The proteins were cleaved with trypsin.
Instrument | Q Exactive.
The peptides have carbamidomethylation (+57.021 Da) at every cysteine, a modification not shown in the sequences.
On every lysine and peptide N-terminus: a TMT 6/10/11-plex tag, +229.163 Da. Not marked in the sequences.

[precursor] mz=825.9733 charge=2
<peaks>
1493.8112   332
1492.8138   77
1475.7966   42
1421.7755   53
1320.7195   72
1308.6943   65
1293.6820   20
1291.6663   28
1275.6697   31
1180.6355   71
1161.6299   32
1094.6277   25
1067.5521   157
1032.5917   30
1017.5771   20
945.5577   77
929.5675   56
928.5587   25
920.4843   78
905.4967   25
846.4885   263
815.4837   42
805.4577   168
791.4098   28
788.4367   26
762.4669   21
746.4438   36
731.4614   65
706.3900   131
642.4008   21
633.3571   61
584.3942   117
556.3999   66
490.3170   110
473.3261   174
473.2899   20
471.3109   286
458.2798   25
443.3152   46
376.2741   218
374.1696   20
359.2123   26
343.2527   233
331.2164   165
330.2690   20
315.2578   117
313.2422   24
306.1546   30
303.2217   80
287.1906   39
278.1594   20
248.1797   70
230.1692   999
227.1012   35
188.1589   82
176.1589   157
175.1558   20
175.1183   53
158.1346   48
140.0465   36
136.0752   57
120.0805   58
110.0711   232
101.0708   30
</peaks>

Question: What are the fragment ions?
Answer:
y1 376.2741
y2 490.3170
y4 706.3900
y5 805.4577
y6 920.4843
y7 1067.5521
y8 1180.6355
y9 1308.6943
b1 343.2527
b2 471.3109
b3 584.3942
b4 731.4614
b5 846.4885
b6 945.5577
b7 1032.5917
b8 1161.6299
b9 1275.6697
y2-NH3 473.2899
y5-NH3 788.4367
y9-NH3 1291.6663
a1 315.2578
a2 443.3152
a3 556.3999
Q immonium 101.0708
F immonium 120.0805
whole tag 230.1692

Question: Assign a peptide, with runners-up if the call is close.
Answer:
  LQIFDVSENK	almost certain, 99%

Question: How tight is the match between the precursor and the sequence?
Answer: The calculated m/z is 825.9770, so the error is -4.5 ppm.

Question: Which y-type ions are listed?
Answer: y1, y2, y4, y5, y6, y7, y8 and y9.

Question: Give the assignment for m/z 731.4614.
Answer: Peak at m/z 731.4614, assigned b4: the first 4 residues (LQIF), charge 1+.

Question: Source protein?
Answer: PDZ domain-containing protein (NEMVEDRAFT_v1g10117, A7SS78), residues 169 to 178.